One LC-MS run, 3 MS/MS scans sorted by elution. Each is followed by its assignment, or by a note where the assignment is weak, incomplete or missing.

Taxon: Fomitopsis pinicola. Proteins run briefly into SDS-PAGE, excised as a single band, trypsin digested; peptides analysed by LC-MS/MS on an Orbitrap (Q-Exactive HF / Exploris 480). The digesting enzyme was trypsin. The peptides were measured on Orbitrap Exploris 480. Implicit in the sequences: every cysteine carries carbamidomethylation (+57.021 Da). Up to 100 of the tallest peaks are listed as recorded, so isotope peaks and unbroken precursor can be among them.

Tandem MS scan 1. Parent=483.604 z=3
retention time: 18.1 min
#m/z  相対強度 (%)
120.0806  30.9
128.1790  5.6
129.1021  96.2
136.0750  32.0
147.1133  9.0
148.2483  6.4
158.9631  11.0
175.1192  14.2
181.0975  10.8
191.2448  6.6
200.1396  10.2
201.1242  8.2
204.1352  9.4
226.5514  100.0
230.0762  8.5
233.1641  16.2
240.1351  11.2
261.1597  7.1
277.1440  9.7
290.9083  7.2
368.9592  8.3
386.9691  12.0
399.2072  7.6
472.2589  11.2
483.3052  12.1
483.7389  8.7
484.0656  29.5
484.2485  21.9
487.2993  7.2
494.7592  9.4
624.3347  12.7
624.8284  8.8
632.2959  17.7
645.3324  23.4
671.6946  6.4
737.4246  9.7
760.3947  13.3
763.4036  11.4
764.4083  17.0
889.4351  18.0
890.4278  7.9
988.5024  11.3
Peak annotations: 120.0806: imm. F, 175.1192: y1, 200.1396: b2, 494.7592: y8++, 624.8284: y10++, 632.2959: y5, 760.3947: y6, 889.4351: y7, 988.5024: y8
Candidate sequences: {"AKFIVEKAEQER as its M+1 isotope": "almost certain"}
Chemical formula: C64H106N18O20 | Explained intensity: 19%

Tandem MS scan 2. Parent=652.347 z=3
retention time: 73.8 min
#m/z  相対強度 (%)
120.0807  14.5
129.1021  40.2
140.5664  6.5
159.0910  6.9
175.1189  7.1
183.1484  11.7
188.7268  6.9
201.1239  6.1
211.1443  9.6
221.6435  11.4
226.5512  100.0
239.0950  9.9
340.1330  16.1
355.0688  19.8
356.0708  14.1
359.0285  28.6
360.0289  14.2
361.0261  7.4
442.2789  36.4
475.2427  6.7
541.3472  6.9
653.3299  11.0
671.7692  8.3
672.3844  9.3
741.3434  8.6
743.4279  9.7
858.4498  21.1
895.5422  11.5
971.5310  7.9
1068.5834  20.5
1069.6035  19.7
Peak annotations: 175.1189: y1, 221.6435: y4++, 340.1330: b3-NH3, 442.2789: y4, 541.3472: y5, 672.3844: y6, 741.3434: b7-H2O, 743.4279: y7, 858.4498: y8, 971.5310: y9, 1068.5834: y10
Candidate sequences: {"QPMMTGIKPIDAMVPIGR": "highly likely"}
Chemical formula: C85H147N23O23S3 | Explained intensity: 30%

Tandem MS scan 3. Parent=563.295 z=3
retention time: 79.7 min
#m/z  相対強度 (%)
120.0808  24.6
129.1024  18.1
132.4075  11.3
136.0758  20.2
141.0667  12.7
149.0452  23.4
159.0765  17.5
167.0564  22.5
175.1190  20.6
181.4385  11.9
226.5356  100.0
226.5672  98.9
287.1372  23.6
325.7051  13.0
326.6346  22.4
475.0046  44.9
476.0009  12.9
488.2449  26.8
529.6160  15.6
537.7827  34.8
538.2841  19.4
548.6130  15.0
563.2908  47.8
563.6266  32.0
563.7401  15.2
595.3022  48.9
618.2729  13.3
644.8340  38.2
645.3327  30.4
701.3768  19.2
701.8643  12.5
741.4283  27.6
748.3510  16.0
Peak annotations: 141.0667: b2-H2O, 159.0765: b2, 175.1190: y1, 287.1372: b3, 488.2449: y9++, 529.6160: y15+++, 537.7827: y10++, 538.2841: y10++ 13C, 595.3022: y11++, 644.8340: y12++, 645.3327: y12++ 13C, 701.3768: y13++
Candidate sequences: {"TGQIVDVPVGPELLGR with a calcium ion in place of two protons (+37.947 Da) (unlocalised)": "about even"}